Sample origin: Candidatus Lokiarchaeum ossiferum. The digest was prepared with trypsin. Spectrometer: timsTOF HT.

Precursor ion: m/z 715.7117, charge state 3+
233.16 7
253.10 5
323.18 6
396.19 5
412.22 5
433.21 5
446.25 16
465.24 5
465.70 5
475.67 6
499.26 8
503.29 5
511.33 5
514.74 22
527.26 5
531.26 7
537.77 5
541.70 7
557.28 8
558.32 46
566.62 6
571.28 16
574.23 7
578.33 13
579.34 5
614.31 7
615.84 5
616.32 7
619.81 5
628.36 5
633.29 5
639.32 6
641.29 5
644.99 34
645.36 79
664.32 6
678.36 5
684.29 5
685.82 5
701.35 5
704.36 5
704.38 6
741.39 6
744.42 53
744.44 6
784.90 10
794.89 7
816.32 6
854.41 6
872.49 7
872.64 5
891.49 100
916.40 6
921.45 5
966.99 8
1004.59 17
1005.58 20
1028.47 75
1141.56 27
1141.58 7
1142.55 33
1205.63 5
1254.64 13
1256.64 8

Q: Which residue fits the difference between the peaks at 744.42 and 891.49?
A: The residue matching the gap of 147.07 is phenylalanine (F), residue mass 147.07.

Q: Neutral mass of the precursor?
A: Applying (m/z − 1.00728) × 3 yields 2144.113 Da.

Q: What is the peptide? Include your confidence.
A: IVHDIYDGDIIFVSPEGKK - 0.99

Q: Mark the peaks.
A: y5 558.32; y6 +S 645.36; y6++ 323.18; y7 +V 744.42; y8 +F 891.49; y8++ 446.25; y9 +I 1004.59; y17++ 966.99; y17+++ 644.99; b4 465.24; b5 +I 578.33; b6 +Y 741.39; b9 +DGD 1028.47; b9++ 514.74; b10 +I 1141.56; b10++ 571.28; b11 +I 1254.64; b12++ +F 701.35; int(PEGK) 412.22; b10 M+1 1142.55